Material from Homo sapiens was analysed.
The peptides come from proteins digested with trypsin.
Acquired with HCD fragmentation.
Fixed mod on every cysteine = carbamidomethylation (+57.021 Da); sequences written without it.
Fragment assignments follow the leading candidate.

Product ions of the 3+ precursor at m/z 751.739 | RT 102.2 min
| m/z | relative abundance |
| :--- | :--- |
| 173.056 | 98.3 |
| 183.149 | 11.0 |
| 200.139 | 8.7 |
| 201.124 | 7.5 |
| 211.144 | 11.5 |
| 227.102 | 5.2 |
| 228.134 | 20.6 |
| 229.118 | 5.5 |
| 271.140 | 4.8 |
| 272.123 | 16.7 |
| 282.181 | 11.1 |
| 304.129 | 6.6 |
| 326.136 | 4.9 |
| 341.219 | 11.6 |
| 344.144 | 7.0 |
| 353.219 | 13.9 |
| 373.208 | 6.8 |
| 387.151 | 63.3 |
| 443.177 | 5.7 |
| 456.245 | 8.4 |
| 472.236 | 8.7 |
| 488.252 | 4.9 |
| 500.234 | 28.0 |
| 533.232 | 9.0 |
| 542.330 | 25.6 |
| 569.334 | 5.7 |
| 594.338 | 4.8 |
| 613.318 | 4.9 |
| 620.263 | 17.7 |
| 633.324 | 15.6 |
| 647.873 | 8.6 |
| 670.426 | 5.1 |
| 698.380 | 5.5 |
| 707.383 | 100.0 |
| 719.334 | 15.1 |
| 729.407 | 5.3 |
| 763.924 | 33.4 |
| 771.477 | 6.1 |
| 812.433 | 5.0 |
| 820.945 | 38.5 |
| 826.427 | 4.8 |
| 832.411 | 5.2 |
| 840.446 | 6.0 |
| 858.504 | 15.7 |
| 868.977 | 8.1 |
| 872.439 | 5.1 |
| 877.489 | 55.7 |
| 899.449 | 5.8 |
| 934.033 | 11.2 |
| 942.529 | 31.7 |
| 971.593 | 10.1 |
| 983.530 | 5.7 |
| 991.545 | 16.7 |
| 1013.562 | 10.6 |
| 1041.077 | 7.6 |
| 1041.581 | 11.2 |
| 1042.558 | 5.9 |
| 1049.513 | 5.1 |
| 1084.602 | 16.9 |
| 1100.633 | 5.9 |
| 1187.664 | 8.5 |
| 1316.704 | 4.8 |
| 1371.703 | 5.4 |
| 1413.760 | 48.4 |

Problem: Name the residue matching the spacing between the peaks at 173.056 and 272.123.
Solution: The spacing of 99.067 matches valine (V), whose residue mass is 99.068.

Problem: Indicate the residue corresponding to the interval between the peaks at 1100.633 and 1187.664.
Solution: The difference is 87.031, which corresponds to serine (S), residue mass 87.032.

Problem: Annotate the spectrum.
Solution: y5 542.33; y6 670.43; y7 771.48; y8 858.50; y9 971.59; y10 1100.63; y11 1187.66; y11^2 594.34; y12 1316.70; y13 1413.76; y13^2 707.38; y14^2 763.92; y15^2 820.95; y16^2 877.49; y17^2 934.03; y18^2 991.55; y19^2 1041.08; b1 173.06; b2 272.12; b3 387.15; b4 500.23; b5 613.32; b7 840.45; y13-H2O^2 698.38; y15-NH3^2 812.43; y16-NH3^2 868.98; b9-NH3 1049.51; a4 472.24; int LP-CO 183.15; int LN-CO 200.14; int LS 201.12; int LP 211.14; int PE 227.10; int LN 228.13; int DI 229.12; int ILN 341.22; int PESE 443.18; int DILN 456.25; y19^2 13C 1041.58

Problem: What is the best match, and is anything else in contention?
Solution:
  (+43.01)-EVDILNLPESELSTKPGLQK: 99%

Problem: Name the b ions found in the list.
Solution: b1, b2, b3, b4, b5 and b7.

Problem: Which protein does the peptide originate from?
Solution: AT-rich interactive domain-containing protein 4A (ARID4A, P29374), residues 231 to 250.

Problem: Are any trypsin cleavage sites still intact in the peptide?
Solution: None.